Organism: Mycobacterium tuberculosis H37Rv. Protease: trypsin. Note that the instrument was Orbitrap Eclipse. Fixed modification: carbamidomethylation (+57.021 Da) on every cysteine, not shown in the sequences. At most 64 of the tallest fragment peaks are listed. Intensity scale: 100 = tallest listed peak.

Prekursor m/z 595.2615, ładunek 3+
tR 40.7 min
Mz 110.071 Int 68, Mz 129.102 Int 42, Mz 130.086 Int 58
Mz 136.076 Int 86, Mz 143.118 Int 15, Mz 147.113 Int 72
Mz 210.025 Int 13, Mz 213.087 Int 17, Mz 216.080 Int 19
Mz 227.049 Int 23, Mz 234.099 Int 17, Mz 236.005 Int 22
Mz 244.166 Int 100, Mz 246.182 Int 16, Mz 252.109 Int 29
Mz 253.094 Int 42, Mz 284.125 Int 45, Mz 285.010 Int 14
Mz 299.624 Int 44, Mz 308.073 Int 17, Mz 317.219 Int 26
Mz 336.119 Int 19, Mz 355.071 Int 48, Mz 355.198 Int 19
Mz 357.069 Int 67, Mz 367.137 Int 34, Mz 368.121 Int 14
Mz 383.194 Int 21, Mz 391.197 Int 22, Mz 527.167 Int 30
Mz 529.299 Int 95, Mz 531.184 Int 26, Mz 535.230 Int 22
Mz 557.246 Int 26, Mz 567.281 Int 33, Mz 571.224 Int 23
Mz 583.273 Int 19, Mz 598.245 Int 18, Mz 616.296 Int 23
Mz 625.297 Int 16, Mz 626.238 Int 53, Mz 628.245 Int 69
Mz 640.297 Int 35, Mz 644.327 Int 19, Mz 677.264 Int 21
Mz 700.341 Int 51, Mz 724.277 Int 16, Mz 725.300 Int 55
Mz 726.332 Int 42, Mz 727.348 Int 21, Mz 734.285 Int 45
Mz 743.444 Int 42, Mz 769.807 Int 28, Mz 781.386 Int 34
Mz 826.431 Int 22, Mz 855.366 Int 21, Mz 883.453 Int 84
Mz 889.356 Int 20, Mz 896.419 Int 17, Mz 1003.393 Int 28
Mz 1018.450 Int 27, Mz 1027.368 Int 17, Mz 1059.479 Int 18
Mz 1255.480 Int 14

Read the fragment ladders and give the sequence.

The precursor's neutral mass is 1782.763 Da, given m/z 595.2615 and charge 3+.

The y series is read from the C-terminus and starts from water plus a proton (19.018):
y1 147.113: +128.095 = K
y2 246.182: +99.069 = V
y3 317.219: +71.037 = A
y5 529.299: +212.080 = a gap that could be D + P
y6 644.327: +115.028 = D
y7 781.386: +137.059 = H
y8 896.419: +115.033 = D
y9 1059.479: +163.060 = Y
Step from the final y ion to the whole peptide (MH+): 724.29 = an unresolved gap

Starting from a proton (1.007), the b series reads from the N-terminus:
b? 252.109: +251.102 = a gap that could be H + N
b? 367.137: +115.028 = D
b? 527.167: +160.030 = C(+57.02)
b? 626.238: +99.071 = V
b? 725.300: +99.062 = V
b? 1003.393: +278.093 = a gap that could be D + Y, or F + M, or M + M(+15.99)
b? 1255.480: +252.087 = a gap that could be D + H

Result: (251.102 Da)DCVVYDHD(212.080 Da)AVK, incomplete where a mass is shown.

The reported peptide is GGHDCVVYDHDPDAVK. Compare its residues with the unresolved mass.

GGH accounts for the 251.102 gap (calc. 251.102).
PD accounts for the 212.080 gap (calc. 212.080).
Whole peptide: calculated 1782.763 Da, measured 1782.763.

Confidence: 0.99
Peak annotations: y5+ at 529.299; Y immonium at 136.076; y1+ at 147.113; b11++ at 628.245; H immonium at 110.071; y1-NH3+ at 130.086; b7+ at 725.300; b6+ at 626.238; int. PDA at 284.125; b13++ at 734.285; int. HD at 253.094; y1-H2O+ at 129.102; b4+ at 367.137; y7+ at 781.386; b5+ at 527.167; b3+ at 252.109; b9+ at 1003.393; b14++ at 769.807; y3+ at 317.219; int. YDHD at 531.184; y14+++ at 557.246; y7++ at 391.197; y15-NH3++ at 855.366; int. PDAV at 383.194; y6+ at 644.327; y9+ at 1059.479; a6+ at 598.245; int. DP at 213.087; y8+ at 896.419; b3-H2O+ at 234.099; y2+ at 246.182; b11+ at 1255.480; int. DHD at 368.121